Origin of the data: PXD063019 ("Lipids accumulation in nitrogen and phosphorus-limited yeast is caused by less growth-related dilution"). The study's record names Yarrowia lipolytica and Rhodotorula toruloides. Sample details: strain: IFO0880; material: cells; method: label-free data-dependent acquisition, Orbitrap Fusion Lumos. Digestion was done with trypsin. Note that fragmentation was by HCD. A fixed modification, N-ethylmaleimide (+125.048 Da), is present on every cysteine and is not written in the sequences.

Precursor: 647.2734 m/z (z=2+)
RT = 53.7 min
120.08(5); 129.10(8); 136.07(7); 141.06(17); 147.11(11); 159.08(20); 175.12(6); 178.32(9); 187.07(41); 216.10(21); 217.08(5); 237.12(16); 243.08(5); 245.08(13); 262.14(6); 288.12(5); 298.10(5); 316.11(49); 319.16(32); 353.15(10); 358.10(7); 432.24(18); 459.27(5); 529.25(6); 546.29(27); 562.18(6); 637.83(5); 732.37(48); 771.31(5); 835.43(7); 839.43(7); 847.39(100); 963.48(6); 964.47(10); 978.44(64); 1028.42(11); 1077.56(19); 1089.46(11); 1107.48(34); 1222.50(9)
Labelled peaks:
147.11,y1
262.14,y2
319.16,y3
432.24,y4
546.29,y5
732.37,y6
847.39,y7
978.44,y8
1107.48,y9
1222.50,y10
187.07,b2
316.11,b3
562.18,b5
129.10,y1-H2O
529.25,y5-NH3
1089.46,y9-H2O
298.10,b3-H2O
159.08,a2
288.12,a3
217.08,int(DE-CO)
245.08,int(DE)
Putative peptide: ADEMDWNLGDK
Chance of being right: 0.99
Next best: none found
Mods: none
Theoretical neutral mass: 1292.5343 Da